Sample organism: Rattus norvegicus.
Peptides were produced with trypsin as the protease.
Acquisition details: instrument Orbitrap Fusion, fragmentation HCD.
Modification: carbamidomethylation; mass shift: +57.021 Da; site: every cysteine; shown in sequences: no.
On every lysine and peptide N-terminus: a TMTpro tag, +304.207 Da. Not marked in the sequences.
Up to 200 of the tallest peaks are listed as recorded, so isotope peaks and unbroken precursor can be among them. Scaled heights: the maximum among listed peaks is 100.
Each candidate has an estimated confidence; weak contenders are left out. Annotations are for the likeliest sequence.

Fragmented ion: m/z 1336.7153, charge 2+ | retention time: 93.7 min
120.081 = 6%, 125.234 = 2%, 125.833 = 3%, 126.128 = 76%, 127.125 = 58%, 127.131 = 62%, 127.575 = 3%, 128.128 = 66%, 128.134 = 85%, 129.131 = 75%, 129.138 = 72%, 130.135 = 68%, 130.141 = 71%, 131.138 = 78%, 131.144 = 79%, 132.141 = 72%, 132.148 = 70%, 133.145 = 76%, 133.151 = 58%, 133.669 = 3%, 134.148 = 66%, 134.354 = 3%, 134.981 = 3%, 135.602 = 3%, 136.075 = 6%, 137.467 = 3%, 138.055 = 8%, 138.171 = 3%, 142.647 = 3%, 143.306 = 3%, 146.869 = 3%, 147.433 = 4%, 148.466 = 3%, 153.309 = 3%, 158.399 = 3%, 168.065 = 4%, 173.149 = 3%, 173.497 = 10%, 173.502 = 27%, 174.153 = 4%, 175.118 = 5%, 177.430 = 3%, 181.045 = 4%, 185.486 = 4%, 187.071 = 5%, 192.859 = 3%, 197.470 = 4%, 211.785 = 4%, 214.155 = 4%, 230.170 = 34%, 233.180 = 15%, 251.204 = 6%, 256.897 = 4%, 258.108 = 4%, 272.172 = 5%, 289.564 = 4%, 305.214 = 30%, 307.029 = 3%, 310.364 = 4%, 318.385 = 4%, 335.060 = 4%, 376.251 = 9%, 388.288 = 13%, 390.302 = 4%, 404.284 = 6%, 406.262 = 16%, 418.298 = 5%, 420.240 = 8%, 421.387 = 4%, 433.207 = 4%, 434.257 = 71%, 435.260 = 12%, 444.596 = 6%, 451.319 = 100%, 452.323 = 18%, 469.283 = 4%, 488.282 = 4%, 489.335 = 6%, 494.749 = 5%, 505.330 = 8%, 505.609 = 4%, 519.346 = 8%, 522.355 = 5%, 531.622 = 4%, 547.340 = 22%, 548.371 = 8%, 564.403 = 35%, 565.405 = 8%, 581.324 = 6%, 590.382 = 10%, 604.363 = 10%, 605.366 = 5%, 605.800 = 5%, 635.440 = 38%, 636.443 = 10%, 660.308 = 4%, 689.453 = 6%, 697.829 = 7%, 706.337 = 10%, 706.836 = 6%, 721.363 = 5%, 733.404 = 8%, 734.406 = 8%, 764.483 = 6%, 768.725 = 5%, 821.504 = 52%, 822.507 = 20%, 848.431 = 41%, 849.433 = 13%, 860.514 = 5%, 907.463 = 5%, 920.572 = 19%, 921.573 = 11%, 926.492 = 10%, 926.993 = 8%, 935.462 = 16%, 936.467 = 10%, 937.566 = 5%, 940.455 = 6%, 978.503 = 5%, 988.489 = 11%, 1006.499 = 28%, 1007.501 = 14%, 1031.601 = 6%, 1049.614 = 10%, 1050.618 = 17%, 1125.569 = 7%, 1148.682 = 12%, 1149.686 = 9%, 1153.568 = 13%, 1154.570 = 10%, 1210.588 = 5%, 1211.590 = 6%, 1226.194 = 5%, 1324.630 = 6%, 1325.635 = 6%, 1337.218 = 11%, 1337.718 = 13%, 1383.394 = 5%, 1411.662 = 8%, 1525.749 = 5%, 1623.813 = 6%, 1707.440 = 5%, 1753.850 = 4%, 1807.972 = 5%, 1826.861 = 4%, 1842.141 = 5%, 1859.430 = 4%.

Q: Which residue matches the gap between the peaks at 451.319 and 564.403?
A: The spacing comes out at 113.084. That corresponds to leucine or isoleucine (L/I), residue mass 113.084.

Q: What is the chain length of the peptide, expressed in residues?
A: Residues: 20.

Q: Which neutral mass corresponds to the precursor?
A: M = (m/z − 1.00728) × 2 = 2671.416 Da.

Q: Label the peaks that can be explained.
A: y1 451.319, y2 564.403, y3 635.440, y4 764.483, y5 821.504, y6 920.572, y7 1049.614, y8 1148.682, b1 434.257, b2 547.340, b3 604.363, b4 733.404, b5 848.431, b6 935.462, b7 1006.499, b8 1153.568, b9 1210.588, b10 1324.630, b11 1411.662, b13 1623.813, y7-H2O 1031.601, y15-NH3 1807.972, b7-H2O 988.489, a1 406.262, a2 519.346, a6 907.463, a7 978.503, a8 1125.569, int GE 187.071, int GEA 258.108, immonium F 120.081, cleaved tag 305.214, reporter ion 126.128, reporter ion 127.125, reporter ion 127.131, reporter ion 128.128, reporter ion 128.134, reporter ion 129.131, reporter ion 129.138, reporter ion 130.135, reporter ion 130.141, reporter ion 131.138, reporter ion 131.144, reporter ion 132.141, reporter ion 132.148, reporter ion 133.145, reporter ion 133.151, reporter ion 134.148, b1 iso1 435.260, y1 iso1 452.323, y2 iso1 565.405, b3 iso1 605.366, y3 iso1 636.443, y5 iso1 822.507, b5 iso1 849.433, y6 iso1 921.573, b6 iso1 936.467, b7 iso1 1007.501, y8 iso1 1149.686, b8 iso1 1154.570, b9 iso1 1211.590, b10 iso1 1325.635

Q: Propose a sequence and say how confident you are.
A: ELGEDSAFGNSLVEVGEALK
Match confidence: 99%

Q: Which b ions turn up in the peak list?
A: b1, b2, b3, b4, b5, b6, b7, b8, b9, b10, b11 and b13.

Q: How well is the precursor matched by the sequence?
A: m/z (calc) = 1336.7174; error = -1.5 ppm.

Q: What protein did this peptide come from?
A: Endophilin-A3 (Sh3gl3, O35180), residues 103 to 122.